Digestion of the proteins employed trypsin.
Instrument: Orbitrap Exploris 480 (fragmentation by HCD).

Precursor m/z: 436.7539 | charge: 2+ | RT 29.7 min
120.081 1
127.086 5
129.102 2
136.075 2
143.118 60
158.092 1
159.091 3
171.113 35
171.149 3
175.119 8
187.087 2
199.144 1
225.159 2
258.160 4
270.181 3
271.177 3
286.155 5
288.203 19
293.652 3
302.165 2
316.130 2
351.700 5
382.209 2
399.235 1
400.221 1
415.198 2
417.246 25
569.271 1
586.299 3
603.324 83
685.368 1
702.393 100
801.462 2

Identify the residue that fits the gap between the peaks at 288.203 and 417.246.
Spacing 129.043 -> glutamate (E), residue mass 129.043.

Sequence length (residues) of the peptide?
Length: 7 residues.

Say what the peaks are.
175.12 = y1 +R, 288.20 = y2 +L, 417.25 = y3 +E, 603.32 = y4 +W, 302.17 = y4^2, 702.39 = y5 +V, 351.70 = y5^2, 801.46 = y6 +V, 171.11 = b2 +AV, 270.18 = b3 +V, 158.09 = y1-NH3, 271.18 = y2-NH3, 399.24 = y3-H2O, 400.22 = y3-NH3, 586.30 = y4-NH3, 293.65 = y4-NH3^2, 685.37 = y5-NH3, 143.12 = a2, 171.15 = internal VV-CO, 199.14 = internal VV, 258.16 = internal VW-CO, 286.16 = internal VW, 316.13 = internal WE, 415.20 = internal VWE, 159.09 = immonium W

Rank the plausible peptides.
AVVWELR
Match confidence: 99%

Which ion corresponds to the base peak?
m/z 702.393 is y5: the last 5 residues (VWELR), charge 1+.

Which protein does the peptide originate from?
Efflux transporter, RND family, MFP subunit (Amuc_0102, B2ULQ3), residues 370 to 376.

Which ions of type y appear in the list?
y1, y2, y3, y4, y5 and y6.

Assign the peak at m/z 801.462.
Peak m/z 801.462 -> y6: the last 6 residues (VVWELR), charge 1+.